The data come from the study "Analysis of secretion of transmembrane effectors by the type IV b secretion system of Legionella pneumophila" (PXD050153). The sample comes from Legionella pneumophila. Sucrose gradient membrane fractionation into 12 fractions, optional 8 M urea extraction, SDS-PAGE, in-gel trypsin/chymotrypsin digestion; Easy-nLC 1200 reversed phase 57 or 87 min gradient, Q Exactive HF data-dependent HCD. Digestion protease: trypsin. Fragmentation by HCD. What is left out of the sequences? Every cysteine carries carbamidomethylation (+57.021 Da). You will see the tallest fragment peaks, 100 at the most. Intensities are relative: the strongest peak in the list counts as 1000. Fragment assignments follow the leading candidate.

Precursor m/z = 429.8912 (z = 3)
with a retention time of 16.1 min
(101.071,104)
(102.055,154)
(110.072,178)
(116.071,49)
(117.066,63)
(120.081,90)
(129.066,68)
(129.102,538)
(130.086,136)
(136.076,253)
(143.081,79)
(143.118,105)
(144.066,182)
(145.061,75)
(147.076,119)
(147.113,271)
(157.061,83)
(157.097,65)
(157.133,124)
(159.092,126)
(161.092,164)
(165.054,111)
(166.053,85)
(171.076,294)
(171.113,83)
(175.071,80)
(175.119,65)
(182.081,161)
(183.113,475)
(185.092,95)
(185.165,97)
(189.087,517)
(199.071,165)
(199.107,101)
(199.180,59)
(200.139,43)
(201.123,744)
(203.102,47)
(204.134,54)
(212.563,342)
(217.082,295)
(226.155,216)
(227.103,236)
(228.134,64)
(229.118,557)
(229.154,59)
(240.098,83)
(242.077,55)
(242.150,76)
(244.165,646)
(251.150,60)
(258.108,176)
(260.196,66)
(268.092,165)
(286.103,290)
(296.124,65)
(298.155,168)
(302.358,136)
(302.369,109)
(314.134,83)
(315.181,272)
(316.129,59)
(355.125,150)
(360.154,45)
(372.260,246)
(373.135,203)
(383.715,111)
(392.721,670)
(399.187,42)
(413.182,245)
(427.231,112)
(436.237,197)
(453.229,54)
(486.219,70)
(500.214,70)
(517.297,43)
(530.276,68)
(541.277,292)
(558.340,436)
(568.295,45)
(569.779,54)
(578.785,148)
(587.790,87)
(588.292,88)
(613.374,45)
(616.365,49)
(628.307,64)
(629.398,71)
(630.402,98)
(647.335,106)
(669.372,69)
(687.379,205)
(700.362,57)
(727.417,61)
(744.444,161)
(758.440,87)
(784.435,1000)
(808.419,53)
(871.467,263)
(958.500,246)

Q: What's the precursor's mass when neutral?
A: Applying (m/z − 1.00728) × 3 yields 1286.652 Da.

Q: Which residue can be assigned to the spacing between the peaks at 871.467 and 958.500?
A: gap=87.033; residue=serine (S); residue mass=87.032

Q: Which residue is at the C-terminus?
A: Lysine (K)

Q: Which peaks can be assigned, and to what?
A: 102.055 [immonium E]; 129.102 [y1-18]; 130.086 [y1-17]; 147.113 [y1]; 159.092 [immonium W]; 201.123 [a2]; 226.155 [y2-18]; 229.118 [b2]; 244.165 [y2]; 296.124 [internal SPE-18]; 314.134 [internal SPE]; 372.260 [y3]; 383.715 [y6-18^2]; 392.721 [y6^2]; 399.187 [b4-18]; 413.182 [internal PEW]; 427.231 [y7-18^2]; 436.237 [y7^2]; 486.219 [b5-18]; 500.214 [internal SPEW]; 530.276 [y9^2]; 541.277 [internal PEWK]; 558.340 [y4]; 578.785 [y10-18^2]; 587.790 [y10^2]; 588.292 [y10^2 M+1]; 669.372 [y5-18]; 687.379 [y5]; 784.435 [y6]; 871.467 [y7]; 958.500 [y8]

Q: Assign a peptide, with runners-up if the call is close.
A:
#1 LDTSSPEWKPK 99%